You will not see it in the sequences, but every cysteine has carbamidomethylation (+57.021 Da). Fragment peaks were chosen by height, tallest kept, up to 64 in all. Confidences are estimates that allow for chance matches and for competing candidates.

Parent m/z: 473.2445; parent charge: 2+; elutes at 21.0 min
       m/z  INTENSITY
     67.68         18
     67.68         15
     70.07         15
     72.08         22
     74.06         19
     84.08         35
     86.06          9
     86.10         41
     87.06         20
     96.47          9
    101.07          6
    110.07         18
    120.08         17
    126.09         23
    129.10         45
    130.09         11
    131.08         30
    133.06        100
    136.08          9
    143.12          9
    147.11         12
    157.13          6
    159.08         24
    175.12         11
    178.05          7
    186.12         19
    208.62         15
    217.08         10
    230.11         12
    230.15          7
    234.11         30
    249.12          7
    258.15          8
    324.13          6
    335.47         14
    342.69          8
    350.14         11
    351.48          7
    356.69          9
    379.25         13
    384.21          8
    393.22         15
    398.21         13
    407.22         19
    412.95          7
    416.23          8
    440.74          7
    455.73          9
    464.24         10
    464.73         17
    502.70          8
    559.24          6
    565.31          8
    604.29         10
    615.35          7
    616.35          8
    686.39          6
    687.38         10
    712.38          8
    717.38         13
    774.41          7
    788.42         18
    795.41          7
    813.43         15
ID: KLHGEFTN [highly likely]
Error: +3.0 ppm | Explained intensity: 43% | Protein match: V-type proton ATPase subunit G (WBGene00100201, A0A454XJ80) | Residues: 119-126 | Taxon: Pristionchus pacificus
What each peak is: 133.06 -> y1, 234.11 -> y2, 379.25 -> b3, 565.31 -> b5, 712.38 -> b6, 356.69 -> b6++, 813.43 -> b7, 407.22 -> b7++, 217.08 -> y2-NH3, 795.41 -> b7-H2O, 398.21 -> b7-H2O++, 464.24 -> prec-H2O++, 464.73 -> prec-NH3++, 74.06 -> immonium T, 84.08 -> immonium K-NH3, 86.10 -> immonium L/I, 87.06 -> immonium N, 110.07 -> immonium H, 120.08 -> immonium F

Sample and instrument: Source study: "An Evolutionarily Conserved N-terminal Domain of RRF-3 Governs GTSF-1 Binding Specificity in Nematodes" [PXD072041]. Species listed for the study: Caenorhabditis briggsae and Pristionchus pacificus. The proteins had been digested by trypsin. Measured on Q Exactive Plus (HCD).